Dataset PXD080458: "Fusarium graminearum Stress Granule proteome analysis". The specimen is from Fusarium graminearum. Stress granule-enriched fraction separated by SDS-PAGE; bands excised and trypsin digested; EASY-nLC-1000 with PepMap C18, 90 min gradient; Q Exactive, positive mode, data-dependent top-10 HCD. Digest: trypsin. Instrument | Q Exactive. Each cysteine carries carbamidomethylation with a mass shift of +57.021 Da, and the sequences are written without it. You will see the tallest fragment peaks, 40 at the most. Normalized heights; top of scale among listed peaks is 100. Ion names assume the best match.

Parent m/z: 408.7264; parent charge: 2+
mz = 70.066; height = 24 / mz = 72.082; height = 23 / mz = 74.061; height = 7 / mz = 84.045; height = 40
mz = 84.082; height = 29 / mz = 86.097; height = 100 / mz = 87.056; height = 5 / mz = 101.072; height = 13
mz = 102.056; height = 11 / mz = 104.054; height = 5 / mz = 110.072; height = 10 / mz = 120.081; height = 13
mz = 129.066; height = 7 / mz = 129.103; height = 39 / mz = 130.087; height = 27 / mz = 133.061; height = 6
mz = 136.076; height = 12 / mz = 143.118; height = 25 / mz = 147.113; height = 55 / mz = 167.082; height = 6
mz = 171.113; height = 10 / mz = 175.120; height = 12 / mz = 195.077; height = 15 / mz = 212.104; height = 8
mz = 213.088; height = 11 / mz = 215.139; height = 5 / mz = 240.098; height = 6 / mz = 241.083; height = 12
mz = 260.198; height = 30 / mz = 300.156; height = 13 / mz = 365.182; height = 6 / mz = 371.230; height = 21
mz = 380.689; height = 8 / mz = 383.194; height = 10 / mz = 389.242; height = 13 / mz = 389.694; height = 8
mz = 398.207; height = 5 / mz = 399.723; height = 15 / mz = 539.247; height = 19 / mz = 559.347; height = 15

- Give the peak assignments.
  147.113 = y1+; 260.198 = y2+; 389.242 = y3+; 559.347 = y5+; 129.103 = y1-H2O+; 130.087 = y1-NH3+; 371.230 = y3-H2O+; 240.098 = b2-H2O+; 241.083 = b2-NH3+; 539.247 = b5-H2O+; 101.072 = a1+; 399.723 = parent-H2O++; 143.118 = GI-CO internal; 171.113 = GI internal; 300.156 = EGI internal; 84.045 = E-H2O immonium; 84.082 = K-NH3 immonium; 86.097 = L/I immonium; 102.056 = E immonium

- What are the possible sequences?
  QEGIEIK [firm, 99%]